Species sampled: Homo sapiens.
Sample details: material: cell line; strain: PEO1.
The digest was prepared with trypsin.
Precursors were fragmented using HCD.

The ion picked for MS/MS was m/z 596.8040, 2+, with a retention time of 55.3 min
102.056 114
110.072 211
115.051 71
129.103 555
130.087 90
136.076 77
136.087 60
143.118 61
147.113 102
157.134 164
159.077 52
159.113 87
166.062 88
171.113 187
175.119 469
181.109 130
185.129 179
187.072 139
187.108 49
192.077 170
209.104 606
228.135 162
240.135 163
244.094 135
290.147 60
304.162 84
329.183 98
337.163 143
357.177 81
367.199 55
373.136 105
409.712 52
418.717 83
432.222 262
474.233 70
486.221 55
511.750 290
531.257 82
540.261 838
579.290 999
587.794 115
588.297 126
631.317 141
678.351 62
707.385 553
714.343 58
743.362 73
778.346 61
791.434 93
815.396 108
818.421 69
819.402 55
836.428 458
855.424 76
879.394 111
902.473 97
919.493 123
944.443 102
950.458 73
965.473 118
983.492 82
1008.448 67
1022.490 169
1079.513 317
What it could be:
- LGGEEKFQER	very strong
Modified residues: none | Chemical formula: C51H81N15O18 | Calculated monoisotopic mass: 1191.5884 Da | Error: +4.2 ppm | Matched intensity: 60% | Protein: HEAT repeat-containing protein 1 (HEATR1, Q9H583) | Position in protein: 2031-2040 | Observed mass: 1191.593 Da | Stretches of unproven order: none
Interpreted peaks: 102.06 imm E, 115.05 int. GG, 143.12 a2, 159.08 int. GE-28, 171.11 b2, 175.12 y1, 187.07 int. GE, 228.14 b3, 244.09 int. GGE, 304.16 y2, 329.18 a4, 357.18 b4, 373.14 int. GGEE, 409.71 y6-18^2+, 418.72 y6^2+, 432.22 y3, 474.23 y7-18^2+, 486.22 b5, 511.75 y8^2+, 531.26 y9-18^2+, 540.26 y9^2+, 579.29 y4, 587.79 prec-18^2+, 588.30 prec-18^2+ iso1, 707.39 y5, 818.42 y6-18, 819.40 y6-17, 836.43 y6, 965.47 y7, 1022.49 y8, 1079.51 y9